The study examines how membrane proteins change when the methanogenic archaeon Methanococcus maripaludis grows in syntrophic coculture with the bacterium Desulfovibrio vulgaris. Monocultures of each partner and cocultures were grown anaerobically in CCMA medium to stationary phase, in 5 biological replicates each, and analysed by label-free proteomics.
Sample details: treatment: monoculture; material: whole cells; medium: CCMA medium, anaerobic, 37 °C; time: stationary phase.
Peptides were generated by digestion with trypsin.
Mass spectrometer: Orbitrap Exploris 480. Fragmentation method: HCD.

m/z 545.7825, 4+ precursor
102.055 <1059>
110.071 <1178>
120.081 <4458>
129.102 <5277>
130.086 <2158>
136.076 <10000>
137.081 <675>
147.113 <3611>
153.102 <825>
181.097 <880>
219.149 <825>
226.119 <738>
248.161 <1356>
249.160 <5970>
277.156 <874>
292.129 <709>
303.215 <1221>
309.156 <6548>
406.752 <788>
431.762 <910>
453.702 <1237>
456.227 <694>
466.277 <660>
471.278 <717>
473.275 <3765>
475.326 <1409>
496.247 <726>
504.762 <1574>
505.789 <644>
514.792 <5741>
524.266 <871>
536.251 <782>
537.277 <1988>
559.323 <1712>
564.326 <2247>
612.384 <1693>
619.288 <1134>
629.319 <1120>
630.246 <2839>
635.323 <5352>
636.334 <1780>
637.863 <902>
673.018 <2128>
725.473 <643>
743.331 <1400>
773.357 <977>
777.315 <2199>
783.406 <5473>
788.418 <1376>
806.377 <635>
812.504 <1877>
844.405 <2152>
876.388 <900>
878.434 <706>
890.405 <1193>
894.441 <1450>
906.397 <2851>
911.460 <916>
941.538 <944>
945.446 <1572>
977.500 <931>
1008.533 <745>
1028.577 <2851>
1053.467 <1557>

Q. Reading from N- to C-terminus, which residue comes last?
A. Lysine, i.e. K.

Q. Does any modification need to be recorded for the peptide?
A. Negative.

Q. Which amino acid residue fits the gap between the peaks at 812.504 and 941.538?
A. The spacing of 129.034 matches glutamate (E), whose residue mass is 129.043.

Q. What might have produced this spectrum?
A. YIDRNEDFVSESIHSLKK - high, 99%

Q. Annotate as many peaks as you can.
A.
147.113 y1
475.326 y4
612.384 y5
725.473 y6
812.504 y7
406.752 y7^2+
941.538 y8
471.278 y8^2+
1028.577 y9
514.792 y9^2+
564.326 y10^2+
637.863 y11^2+
635.323 y16^3+
673.018 y17^3+
277.156 b2
906.397 b7
453.702 b7^2+
1053.467 b8
129.102 y1-H2O
130.086 y1-NH3
505.789 y9-H2O^2+
773.357 b6-H2O
249.160 a2
466.277 internal HSLK
102.055 imm E
110.071 imm H
120.081 imm F
136.076 imm Y
137.081 imm Y M+1